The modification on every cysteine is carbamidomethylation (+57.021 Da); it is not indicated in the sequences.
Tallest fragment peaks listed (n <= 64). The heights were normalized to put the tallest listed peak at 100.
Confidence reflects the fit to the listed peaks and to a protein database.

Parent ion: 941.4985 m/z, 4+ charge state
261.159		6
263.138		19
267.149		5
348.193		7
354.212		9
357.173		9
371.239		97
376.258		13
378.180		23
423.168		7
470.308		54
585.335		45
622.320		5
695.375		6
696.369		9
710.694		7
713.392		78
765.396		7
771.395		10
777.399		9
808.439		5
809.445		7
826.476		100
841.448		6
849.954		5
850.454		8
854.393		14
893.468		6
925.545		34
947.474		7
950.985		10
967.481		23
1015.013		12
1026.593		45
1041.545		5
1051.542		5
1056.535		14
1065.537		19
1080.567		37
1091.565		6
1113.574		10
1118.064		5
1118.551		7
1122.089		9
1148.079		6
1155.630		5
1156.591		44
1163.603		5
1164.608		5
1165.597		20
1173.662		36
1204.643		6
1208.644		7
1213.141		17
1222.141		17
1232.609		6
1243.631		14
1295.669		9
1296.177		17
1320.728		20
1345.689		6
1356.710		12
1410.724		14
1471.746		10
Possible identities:
1) TEVSSNHVLIYLDKVSN[Deamidated]QTLSLFFTVLQDVPVR: 0.90
2) TEVSSNHVLIYLDKVSNQ[Deamidated]TLSLFFTVLQDVPVR: 0.10
PTMs: deamidation on N17 | Formula: C171H272N42O53 | Mass error: -6.1 ppm | Bond coverage: 22 of 32 | From protein: Alpha-2-macroglobulin (A2M, P01023) | Residues: 1408-1440 | Protein's organism: Homo sapiens | Observed mass: 3761.965 Da | Order taken from the database: T1-V8, K14-V15, P31-R33
Identified fragments for the first candidate:
261.159		6 "internal LF"
263.138		19 "unassigned"
267.149		5 "unassigned"
348.193		7 "y6-H2O^2"
354.212		9 "y3-NH3"
357.173		9 "unassigned"
371.239		97 "y3"
376.258		13 "unassigned"
378.180		23 "unassigned"
423.168		7 "unassigned"
470.308		54 "y4"
585.335		45 "y5"
622.320		5 "b11^2"
695.375		6 "unassigned"
696.369		9 "y6-NH3"
710.694		7 "b19^3"
713.392		78 "y6"
765.396		7 "unassigned"
771.395		10 "unassigned"
777.399		9 "b21^3"
808.439		5 "unassigned"
809.445		7 "y7-NH3"
826.476		100 "y7"
841.448		6 "b15-NH3^2"
849.954		5 "b15^2"
850.454		8 "b15^2 13C"
854.393		14 "b8"
893.468		6 "b16^2"
925.545		34 "y8"
947.474		7 "unassigned"
950.985		10 "b17^2"
967.481		23 "b9"
1015.013		12 "b18^2"
1026.593		45 "y9"
1041.545		5 "unassigned"
1051.542		5 "unassigned"
1056.535		14 "b19-H2O^2"
1065.537		19 "b19^2"
1080.567		37 "b10"
1091.565		6 "unassigned"
1113.574		10 "b20-NH3^2"
1118.064		5 "unassigned"
1118.551		7 "unassigned"
1122.089		9 "b20^2"
1148.079		6 "unassigned"
1155.630		5 "unassigned"
1156.591		44 "b21-H2O^2"
1163.603		5 "unassigned"
1164.608		5 "unassigned"
1165.597		20 "b21^2"
1173.662		36 "y10"
1204.643		6 "unassigned"
1208.644		7 "unassigned"
1213.141		17 "b22-H2O^2"
1222.141		17 "b22^2"
1232.609		6 "unassigned"
1243.631		14 "b11"
1295.669		9 "b23^2"
1296.177		17 "b23^2 13C"
1320.728		20 "y11"
1345.689		6 "unassigned"
1356.710		12 "b12"
1410.724		14 "b25-H2O^2"
1471.746		10 "b13"

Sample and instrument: Organism: Homo sapiens. Proteolysis was carried out with trypsin. The fragmentation method was HCD.